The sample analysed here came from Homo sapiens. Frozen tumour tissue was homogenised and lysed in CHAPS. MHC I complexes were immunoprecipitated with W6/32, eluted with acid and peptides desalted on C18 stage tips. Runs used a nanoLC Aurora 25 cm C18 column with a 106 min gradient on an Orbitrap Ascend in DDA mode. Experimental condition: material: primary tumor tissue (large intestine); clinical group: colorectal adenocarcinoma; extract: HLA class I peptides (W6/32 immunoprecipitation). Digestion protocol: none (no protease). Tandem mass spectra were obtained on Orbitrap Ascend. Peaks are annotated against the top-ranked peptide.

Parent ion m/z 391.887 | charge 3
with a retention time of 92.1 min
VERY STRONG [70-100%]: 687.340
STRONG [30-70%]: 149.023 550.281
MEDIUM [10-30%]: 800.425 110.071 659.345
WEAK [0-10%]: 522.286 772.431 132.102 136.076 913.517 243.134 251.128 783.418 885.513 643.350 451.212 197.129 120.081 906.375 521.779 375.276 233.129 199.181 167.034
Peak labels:
132.102 y1+ +L
451.212 b3+ +RYM
550.281 b4+ +V
687.340 b5+ +H
800.425 b6+ +L
913.517 b7+ +L
521.779 b8++ +E
243.134 y2-H2O+
522.286 a4+
659.345 a5+
772.431 a6+
885.513 a7+
110.071 immonium H
136.076 immonium Y
Peptide call: RYMVHLLEL - 0.99
Mods: none; Elemental formula: C54H88N14O13S; Calculated monoisotopic mass: 1172.6376 Da; Share of listed intensity explained: 80%; Backbone bonds with an ion: 6 of 8; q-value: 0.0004; Source protein: HAUS augmin-like complex subunit 2 (HAUS2, Q9NVX0); Protein's organism: Homo sapiens; Neutral mass: 1172.639 Da